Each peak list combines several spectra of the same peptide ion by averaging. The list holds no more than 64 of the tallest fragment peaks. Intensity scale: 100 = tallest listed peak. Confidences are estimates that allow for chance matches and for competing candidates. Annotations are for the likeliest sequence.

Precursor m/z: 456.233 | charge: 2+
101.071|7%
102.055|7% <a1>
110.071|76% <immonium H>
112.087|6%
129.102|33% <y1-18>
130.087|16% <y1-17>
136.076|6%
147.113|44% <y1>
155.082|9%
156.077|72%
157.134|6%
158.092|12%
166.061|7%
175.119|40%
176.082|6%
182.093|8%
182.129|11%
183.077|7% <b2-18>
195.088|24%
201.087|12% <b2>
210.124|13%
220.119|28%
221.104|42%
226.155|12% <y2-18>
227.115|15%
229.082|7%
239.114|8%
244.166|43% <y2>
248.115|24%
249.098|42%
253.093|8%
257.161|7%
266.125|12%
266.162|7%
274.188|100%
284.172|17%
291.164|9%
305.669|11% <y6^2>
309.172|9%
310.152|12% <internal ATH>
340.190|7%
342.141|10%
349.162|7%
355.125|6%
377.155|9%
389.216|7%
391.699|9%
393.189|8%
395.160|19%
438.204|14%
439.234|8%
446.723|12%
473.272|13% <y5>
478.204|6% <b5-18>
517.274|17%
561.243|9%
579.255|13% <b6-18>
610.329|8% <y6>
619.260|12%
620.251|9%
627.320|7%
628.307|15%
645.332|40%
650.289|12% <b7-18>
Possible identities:
* EATHGTAPK [almost certain, 99%]
Modifications: none
Theoretical neutral mass: 910.4508 Da
Matched intensity: 29%
Bonds covered: 5 of 8
Taxon: Escherichia coli
Order not shown by the fragments: E1-A2, G5-A7

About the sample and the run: The sample was prepared from Escherichia coli. The fragments were produced by HCD.